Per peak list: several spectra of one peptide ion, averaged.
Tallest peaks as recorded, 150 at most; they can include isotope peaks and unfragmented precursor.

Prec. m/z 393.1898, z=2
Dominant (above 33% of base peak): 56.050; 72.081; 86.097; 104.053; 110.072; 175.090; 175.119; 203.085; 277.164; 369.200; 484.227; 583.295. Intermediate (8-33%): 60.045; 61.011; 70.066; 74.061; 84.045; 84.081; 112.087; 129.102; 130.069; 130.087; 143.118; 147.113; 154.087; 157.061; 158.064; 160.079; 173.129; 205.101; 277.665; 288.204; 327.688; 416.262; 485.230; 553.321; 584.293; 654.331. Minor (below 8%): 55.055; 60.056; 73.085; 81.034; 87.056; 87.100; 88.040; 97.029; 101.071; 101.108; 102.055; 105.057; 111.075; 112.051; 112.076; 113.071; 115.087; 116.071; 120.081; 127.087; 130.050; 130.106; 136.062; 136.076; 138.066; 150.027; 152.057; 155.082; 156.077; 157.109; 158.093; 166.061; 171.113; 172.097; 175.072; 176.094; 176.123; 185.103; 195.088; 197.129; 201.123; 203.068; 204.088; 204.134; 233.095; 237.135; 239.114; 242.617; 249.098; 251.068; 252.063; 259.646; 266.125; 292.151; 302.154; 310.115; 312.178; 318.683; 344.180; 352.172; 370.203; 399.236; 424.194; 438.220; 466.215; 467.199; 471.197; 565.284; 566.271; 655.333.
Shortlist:
  MAVN(deam)GHR [0.99]
Chemical formula: C31H52N12O10S
Calculated monoisotopic mass: 784.3650 Da
Intensity explained: 55%
Species: Escherichia coli
Marked peaks: Imm-V = 72.08, Imm-V+i = 73.09, Imm-M = 104.05, Imm-M+i = 105.06, Imm-H = 110.07, Imm-H+i = 111.08, Imm-R-NH3 = 112.09, internal AV-CO = 143.12, y1-H2O = 157.11, y1-NH3 = 158.09, internal AV = 171.11, a2 = 175.09, y1 = 175.12, a2+i = 176.09, y1+i = 176.12, internal GH = 195.09, b2 = 203.09, b2+i = 204.09, y4^2 = 242.62, y5^2 = 292.15, b3 = 302.15, internal N(deam)GH = 310.12, y2 = 312.18, y3-NH3 = 352.17, y3 = 369.20, y3+i = 370.20, y4-H2O = 466.22, y4-NH3 = 467.20, y4 = 484.23, y4+i = 485.23, y5-NH3 = 566.27, y5 = 583.30, y5+i = 584.29, y6 = 654.33, y6+i = 655.33

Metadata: Species: Escherichia coli. Frag. method: HCD.